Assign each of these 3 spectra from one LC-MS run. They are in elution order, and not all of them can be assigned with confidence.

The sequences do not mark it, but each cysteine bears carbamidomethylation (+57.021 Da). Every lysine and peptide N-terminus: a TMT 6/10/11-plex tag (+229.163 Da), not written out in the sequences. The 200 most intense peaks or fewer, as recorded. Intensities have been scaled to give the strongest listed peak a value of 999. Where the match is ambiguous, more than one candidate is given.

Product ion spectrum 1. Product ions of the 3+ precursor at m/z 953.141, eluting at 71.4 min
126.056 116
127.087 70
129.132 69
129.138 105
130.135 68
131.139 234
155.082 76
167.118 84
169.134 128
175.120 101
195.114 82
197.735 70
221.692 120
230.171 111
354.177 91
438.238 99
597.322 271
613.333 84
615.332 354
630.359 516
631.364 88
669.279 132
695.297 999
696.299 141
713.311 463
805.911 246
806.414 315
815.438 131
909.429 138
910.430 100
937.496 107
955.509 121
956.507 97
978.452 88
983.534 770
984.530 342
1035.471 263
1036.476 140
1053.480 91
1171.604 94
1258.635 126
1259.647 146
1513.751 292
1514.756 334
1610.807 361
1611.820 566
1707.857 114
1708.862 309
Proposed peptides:
1. S(ph)SGATPVSGPPPPSASSTPAGQPTAVSR [toss-up]
2. SS(ph)GATPVSGPPPPSASSTPAGQPTAVSR [long shot]
3. SSGAT(ph)PVSGPPPPSASSTPAGQPTAVSR [long shot]
The fragments leave the site open.
Interpreted peaks (first sequence): b5-H2O at 695.297 | y10 at 983.534 | y17 M+1 at 1611.820 | y6 at 630.359 | b5 at 713.311 | y17 at 1610.807 | b5-H3PO4 at 615.332 | y10 M+1 at 984.530 | y16 M+1 at 1514.756 | y17^2 M+1 at 806.414 | y16 at 1513.751 | b9-H2O at 1035.471 | y17^2 at 805.911 | reporter ion at 131.139 | y13 M+1 at 1259.647 | b5-H2O M+1 at 696.299 | b9-H2O M+1 at 1036.476 | b7 at 909.429 | y8 at 815.438 | y13 at 1258.635 | b9-H3PO4 at 955.509 | y18 at 1707.857 | tag ion at 230.171 | reporter ion at 129.138 | y1 at 175.120 | b7 M+1 at 910.430 | int. PVSGP at 438.238 | b9-H3PO4 M+1 at 956.507 | y12 at 1171.604 | b9 at 1053.480 | int. PAGQ at 354.177 | y6 M+1 at 631.364 | b8-H2O at 978.452 | y6-NH3 at 613.333 | int. PP-CO at 167.118 | int. PP at 195.114 | int. GP at 155.082 | int. GP-CO at 127.087 | reporter ion at 129.132 | reporter ion at 130.135

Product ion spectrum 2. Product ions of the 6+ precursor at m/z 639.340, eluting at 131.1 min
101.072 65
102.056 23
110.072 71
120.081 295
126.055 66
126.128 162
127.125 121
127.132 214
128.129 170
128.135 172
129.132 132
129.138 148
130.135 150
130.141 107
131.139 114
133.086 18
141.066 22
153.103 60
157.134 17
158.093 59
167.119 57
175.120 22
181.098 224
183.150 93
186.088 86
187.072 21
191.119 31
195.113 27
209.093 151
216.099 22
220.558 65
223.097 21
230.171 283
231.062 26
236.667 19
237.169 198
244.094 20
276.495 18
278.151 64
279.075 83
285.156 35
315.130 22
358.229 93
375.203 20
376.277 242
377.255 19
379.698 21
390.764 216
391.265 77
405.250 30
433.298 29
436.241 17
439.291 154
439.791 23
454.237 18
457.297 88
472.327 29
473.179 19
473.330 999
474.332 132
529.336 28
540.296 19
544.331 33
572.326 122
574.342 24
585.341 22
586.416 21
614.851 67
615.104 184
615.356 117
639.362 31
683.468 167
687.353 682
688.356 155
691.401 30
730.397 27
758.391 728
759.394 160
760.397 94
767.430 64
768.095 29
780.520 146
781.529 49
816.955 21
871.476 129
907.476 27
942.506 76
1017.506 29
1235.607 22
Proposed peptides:
1. GAVDDAIAFGEKTDQEGLNASQPT(ph)PPPLPK [very likely]
2. GAVDDAIAFGEKT(ph)DQEGLNASQPTPPPLPK [long shot]
3. GAVDDAIAFGEKTDQEGLNAS(ph)QPTPPPLPK [long shot]
The fragments leave the site open.
Matched intensity: 81%
Interpreted peaks (first sequence): y2 at 473.330 | b6 at 758.391 | b5 at 687.353 | immonium F at 120.081 | tag ion at 230.171 | y1 at 376.277 | y5^2 at 390.764 | reporter ion at 127.132 | y2^2 at 237.169 | reporter ion at 128.135 | reporter ion at 128.129 | y4 at 683.468 | reporter ion at 126.128 | b6 M+1 at 759.394 | b5 M+1 at 688.356 | y6^2 at 439.291 | reporter ion at 130.135 | reporter ion at 129.138 | y5 at 780.520 | y2 M+1 at 474.332 | reporter ion at 129.132 | b7 at 871.476 | b4 at 572.326 | reporter ion at 127.125 | reporter ion at 131.139 | reporter ion at 130.141 | b6 M+2 at 760.397 | b2 at 358.229 | b3 at 457.297 | int. NA at 186.088 | int. PT(ph) at 279.075 | y5^2 M+1 at 391.265 | b8 at 942.506 | immonium Q at 101.072 | int. NA-CO at 158.093 | int. PP-CO at 167.119 | y5 M+1 at 781.529 | int. GLN at 285.156 | a4 at 544.331 | int. FGEK at 691.401 | int. PPPL at 405.250 | y8-H3PO4^2 at 529.336 | int. PP at 195.113 | a6 at 730.397 | int. DD at 231.062 | int. KTD at 574.342 | y6^2 M+1 at 439.791 | immonium E at 102.056 | int. SQ at 216.099 | int. QEG at 315.130 | int. DA at 187.072 | b12^2 at 816.955 | y3 at 586.416 | int. DQ at 244.094 | int. PT(ph)PP at 473.179

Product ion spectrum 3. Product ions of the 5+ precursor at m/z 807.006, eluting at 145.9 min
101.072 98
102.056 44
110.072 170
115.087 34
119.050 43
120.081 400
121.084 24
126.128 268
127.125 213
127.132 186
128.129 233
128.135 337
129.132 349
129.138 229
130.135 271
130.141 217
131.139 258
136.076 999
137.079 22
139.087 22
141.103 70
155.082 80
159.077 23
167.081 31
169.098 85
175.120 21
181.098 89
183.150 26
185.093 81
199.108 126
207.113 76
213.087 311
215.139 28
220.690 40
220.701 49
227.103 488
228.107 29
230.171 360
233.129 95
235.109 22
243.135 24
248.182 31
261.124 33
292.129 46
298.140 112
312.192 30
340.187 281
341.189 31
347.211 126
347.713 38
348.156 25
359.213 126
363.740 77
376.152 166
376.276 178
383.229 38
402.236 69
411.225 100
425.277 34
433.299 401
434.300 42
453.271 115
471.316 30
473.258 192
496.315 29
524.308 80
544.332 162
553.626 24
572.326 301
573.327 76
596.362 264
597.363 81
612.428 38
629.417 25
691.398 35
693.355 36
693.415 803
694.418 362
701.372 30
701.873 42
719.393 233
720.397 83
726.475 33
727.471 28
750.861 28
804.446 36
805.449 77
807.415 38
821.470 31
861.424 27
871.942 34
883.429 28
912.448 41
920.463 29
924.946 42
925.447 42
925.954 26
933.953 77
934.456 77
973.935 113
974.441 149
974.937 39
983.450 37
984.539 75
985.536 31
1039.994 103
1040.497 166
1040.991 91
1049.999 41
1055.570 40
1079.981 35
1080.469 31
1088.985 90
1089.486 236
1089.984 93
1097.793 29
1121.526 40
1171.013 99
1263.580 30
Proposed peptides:
1. ENVFPGS(ph)TTRTFCGTPDYIAPEIIAYQPYGK [toss-up]
2. ENVFPGST(ph)TRTFCGTPDYIAPEIIAYQPYGK [long shot]
3. ENVFPGSTTRT(ph)FCGTPDYIAPEIIAYQPYGK [long shot]
4. ENVFPGSTT(ph)RTFCGTPDYIAPEIIAYQPYGK [long shot]
The fragments leave the site open.
Interpreted peaks (first sequence): immonium Y at 136.076 | y4 at 693.415 | int. PE at 227.103 | y2 at 433.299 | immonium F at 120.081 | y4 M+1 at 694.418 | tag ion at 230.171 | reporter ion at 129.132 | reporter ion at 128.135 | int. PD at 213.087 | b3 at 572.326 | int. PEI at 340.187 | reporter ion at 130.135 | reporter ion at 126.128 | y3 at 596.362 | reporter ion at 131.139 | reporter ion at 128.129 | b4 at 719.393 | reporter ion at 129.138 | reporter ion at 130.141 | reporter ion at 127.125 | b2 at 473.258 | reporter ion at 127.132 | y1 at 376.276 | b17-H3PO4^2 M+1 at 1040.497 | int. PDY at 376.152 | a3 at 544.332 | b15-H2O^2 M+1 at 974.441 | int. TP at 199.108 | y4^2 at 347.211 | b1 at 359.213 | int. PEII at 453.271 | b15-H2O^2 at 973.935 | int. APE at 298.140 | b17-H3PO4^2 at 1039.994 | int. IAPE at 411.225 | immonium Q at 101.072 | int. PY-CO at 233.129 | b17-H3PO4^2 M+2 at 1040.991 | b17^2 at 1088.985 | int. TP-H2O at 181.098 | int. AP at 169.098 | b4 M+1 at 720.397 | int. PD-CO at 185.093 | y3 M+1 at 597.363 | int. PG at 155.082 | int. PEIIA at 524.308 | b15-H3PO4^2 M+1 at 934.456 | b15-H3PO4^2 at 933.953 | b3 M+1 at 573.327 | int. AY-CO at 207.113 | y6 at 984.539 | int. AP-CO at 141.103 | int. YQ at 292.129 | immonium E at 102.056 | y2 M+1 at 434.300 | y7 at 1055.570 | b18-H3PO4^2 at 1121.526 | b15-H2O^2 M+2 at 974.937 | y4^2 M+1 at 347.713 | y5-NH3 at 804.446 | b17-H2O^2 at 1079.981 | a4 at 691.398 | int. PY at 261.124 | y5 at 821.470 | int. PEI M+1 at 341.189 | b17-NH3^2 at 1080.469 | y6 M+1 at 985.536 | int. PE M+1 at 228.107 | b14-H3PO4^2 at 883.429 | int. EI-CO at 215.139 | int. EI at 243.135 | immonium F M+1 at 121.084 | int. GT at 159.077 | int. AY at 235.109 | immonium Y M+1 at 137.079

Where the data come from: The sample derives from Mus musculus. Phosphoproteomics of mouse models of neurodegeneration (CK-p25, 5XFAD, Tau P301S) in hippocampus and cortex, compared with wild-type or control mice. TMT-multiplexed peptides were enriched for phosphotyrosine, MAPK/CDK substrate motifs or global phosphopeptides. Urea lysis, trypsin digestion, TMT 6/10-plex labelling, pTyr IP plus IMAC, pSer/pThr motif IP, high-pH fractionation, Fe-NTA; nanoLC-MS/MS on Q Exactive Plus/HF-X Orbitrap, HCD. The sample: method: TMT labelled, phosphopeptide enrichment, LC-MS/MS. Proteolysis: trypsin. MS/MS fragmentation: HCD.